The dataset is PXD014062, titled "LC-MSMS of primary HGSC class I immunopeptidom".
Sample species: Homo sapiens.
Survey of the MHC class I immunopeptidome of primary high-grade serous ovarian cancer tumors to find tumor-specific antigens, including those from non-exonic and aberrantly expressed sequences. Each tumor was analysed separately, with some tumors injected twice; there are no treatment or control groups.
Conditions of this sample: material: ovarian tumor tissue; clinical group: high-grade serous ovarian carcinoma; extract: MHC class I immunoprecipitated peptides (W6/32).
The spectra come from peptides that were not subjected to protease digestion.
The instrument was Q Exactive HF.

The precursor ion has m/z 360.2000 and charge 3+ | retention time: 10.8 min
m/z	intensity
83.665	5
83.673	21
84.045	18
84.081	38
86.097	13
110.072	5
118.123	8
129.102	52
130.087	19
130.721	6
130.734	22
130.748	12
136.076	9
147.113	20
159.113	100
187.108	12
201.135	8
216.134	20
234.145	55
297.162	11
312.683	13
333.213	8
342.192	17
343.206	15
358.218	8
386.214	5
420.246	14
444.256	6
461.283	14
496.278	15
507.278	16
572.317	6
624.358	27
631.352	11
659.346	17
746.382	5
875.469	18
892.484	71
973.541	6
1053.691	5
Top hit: SVRTQSSVSK
Certainty: 0.99
Precursor mass error: +0.3 ppm
Explained intensity: 73%
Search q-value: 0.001
Protein match: Synaptopodin-2 (SYNPO2, Q9UMS6)
Position in protein: 543-552
Species: Homo sapiens
Neutral mass: 1077.578 Da
Order not fixed by the main ion series: none
Labelled peaks:
83.665	5	?
83.673	21	?
84.045	18	Imm-Q-NH3
84.081	38	Imm-K-NH3
86.097	13	?
110.072	5	?
118.123	8	?
129.102	52	y1-H2O
130.087	19	y1-NH3
130.721	6	?
130.734	22	?
130.748	12	?
136.076	9	?
147.113	20	y1
159.113	100	a2
187.108	12	b2
201.135	8	?
216.134	20	y2-H2O
234.145	55	y2
297.162	11	?
312.683	13	?
333.213	8	y3
342.192	17	?
343.206	15	b3
358.218	8	?
386.214	5	internal RTQ
420.246	14	y4
444.256	6	b4
461.283	14	?
496.278	15	y9²⁺
507.278	16	y5
572.317	6	b5
624.358	27	?
631.352	11	a6
659.346	17	b6
746.382	5	b7
875.469	18	y8-NH3
892.484	71	y8
973.541	6	y9-H2O
1053.691	5	?